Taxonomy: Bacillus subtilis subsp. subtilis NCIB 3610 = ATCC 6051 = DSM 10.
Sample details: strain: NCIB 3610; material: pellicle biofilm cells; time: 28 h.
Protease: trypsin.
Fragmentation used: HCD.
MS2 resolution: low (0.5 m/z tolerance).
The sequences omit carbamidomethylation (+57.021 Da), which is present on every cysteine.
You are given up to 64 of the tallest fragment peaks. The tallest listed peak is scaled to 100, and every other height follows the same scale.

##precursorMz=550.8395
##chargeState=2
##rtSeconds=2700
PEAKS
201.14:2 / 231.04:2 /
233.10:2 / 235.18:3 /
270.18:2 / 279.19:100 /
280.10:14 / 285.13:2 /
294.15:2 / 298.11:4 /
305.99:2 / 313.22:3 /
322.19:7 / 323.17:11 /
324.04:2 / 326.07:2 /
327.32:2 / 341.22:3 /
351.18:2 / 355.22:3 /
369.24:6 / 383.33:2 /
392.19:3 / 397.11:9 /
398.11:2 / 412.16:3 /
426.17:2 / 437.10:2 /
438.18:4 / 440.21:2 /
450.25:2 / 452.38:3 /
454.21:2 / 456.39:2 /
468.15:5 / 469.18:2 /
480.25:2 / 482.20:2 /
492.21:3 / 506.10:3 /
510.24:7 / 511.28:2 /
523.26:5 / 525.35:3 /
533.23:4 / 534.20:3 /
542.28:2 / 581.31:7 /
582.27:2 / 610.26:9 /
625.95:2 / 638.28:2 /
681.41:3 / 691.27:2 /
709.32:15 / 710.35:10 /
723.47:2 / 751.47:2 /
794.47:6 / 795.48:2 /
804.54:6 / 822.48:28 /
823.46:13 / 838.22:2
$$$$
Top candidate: KIAPTVVIPY
Assignment confidence: very strong, 98%
Precursor mass error: +0.3 ppm
Matched intensity: 47%
Cleavages seen: 4 of 9
Species: Bacillus subtilis
Specificity: one end was not made by the enzyme
Order taken from the database: K1-A3, P4-V6, P9-Y10
Fragment annotation:
y2 279.19
b3 313.22
b6 610.26
b7 709.32
b8-18 804.54
b8 822.48
b8+i 823.46